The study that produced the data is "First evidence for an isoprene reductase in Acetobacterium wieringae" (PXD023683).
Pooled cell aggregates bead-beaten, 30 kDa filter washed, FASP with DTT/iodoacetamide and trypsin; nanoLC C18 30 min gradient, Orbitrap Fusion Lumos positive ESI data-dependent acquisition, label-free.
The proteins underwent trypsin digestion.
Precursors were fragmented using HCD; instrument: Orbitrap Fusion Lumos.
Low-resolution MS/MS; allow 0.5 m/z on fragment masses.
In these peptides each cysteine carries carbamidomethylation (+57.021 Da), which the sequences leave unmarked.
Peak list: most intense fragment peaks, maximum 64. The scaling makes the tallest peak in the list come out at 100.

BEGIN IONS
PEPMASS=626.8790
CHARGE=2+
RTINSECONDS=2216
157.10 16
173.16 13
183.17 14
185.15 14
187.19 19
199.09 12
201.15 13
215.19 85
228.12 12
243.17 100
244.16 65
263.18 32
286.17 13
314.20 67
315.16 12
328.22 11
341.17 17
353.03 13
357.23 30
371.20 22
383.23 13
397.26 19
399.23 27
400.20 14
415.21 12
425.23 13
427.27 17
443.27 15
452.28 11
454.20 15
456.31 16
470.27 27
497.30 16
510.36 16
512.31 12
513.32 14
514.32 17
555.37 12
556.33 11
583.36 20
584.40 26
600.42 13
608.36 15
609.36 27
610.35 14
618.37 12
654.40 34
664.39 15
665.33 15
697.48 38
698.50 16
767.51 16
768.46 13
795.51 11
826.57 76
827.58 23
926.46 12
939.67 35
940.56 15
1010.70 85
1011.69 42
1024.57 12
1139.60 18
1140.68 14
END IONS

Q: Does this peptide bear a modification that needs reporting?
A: Negative.

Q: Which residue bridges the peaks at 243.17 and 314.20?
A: Observed 71.03, residue mass 71.04, matched to alanine (A).

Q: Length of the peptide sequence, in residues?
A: Number of residues: 11.

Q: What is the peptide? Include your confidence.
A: LEAIEIQVLPK
Probability correct: 0.99

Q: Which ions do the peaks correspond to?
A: y3 = 357.23, y4 = 456.31, y5 = 584.40, y6 = 697.48, y7 = 826.57, y8 = 939.67, y9 = 1010.70, y10 = 1139.60, b2 = 243.17, b3 = 314.20, b4 = 427.27, a2 = 215.19, a3 = 286.17, a4 = 399.23, y6 M+1 = 698.50, y7 M+1 = 827.58, y8 M+1 = 940.56, y9 M+1 = 1011.69, y10 M+1 = 1140.68

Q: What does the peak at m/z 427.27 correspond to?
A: The annotation at m/z 427.27 is b4, which stands for the first 4 residues (LEAI), charge 1+.

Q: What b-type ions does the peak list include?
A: b2, b3 and b4.